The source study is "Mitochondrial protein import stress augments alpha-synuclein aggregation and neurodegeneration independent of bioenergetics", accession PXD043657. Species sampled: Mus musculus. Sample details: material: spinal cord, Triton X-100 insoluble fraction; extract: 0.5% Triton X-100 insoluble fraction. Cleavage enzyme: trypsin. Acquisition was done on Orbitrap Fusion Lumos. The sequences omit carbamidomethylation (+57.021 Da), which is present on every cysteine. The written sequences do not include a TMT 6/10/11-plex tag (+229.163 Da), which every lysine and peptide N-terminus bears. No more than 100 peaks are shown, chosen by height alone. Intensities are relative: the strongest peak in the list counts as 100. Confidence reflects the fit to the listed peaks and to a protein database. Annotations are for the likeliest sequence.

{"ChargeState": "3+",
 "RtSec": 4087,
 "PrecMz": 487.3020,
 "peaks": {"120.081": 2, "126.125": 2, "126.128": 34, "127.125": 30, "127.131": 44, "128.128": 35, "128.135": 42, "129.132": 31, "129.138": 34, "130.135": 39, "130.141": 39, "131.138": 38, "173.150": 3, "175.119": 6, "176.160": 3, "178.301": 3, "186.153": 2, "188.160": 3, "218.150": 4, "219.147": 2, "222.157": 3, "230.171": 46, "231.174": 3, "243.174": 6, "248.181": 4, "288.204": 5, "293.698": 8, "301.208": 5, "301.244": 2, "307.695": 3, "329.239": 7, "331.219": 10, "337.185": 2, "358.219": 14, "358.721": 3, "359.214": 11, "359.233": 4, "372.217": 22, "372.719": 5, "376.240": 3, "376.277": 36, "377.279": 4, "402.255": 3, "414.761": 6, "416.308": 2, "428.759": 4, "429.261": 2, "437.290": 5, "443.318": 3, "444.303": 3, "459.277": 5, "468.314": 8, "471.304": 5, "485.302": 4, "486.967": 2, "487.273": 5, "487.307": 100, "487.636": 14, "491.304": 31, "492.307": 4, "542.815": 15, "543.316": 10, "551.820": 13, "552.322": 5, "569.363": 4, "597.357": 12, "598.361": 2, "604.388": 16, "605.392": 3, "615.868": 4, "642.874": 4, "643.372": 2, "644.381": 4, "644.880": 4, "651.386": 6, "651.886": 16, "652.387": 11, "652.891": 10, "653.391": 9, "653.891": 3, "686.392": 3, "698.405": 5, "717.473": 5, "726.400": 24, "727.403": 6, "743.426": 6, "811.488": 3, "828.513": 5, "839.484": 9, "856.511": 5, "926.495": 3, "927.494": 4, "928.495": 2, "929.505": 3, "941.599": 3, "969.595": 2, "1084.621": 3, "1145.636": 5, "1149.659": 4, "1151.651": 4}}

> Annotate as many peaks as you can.
376.277 y1
491.304 y2
604.388 y3
717.473 y4
329.239 b1
243.174 b2^2
307.695 b3^2
743.426 b4
372.217 b4^2
856.511 b5
428.759 b5^2
969.595 b6
485.302 b6^2
1084.621 b7
542.815 b7^2
468.314 b2-NH3
597.357 b3-NH3
726.400 b4-NH3
839.484 b5-NH3
301.244 a1
828.513 a5
941.599 a6
230.171 tag ion
126.125 reporter
126.128 reporter
127.125 reporter
127.131 reporter
128.128 reporter
128.135 reporter
129.132 reporter
129.138 reporter
130.135 reporter
130.141 reporter
131.138 reporter
231.174 tag ion+i
372.719 b4^2+i
377.279 y1+i
429.261 b5^2+i
492.307 y2+i
543.316 b7^2+i
598.361 b3-NH3+i
605.392 y3+i
727.403 b4-NH3+i

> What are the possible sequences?
VREELIDK, 0.99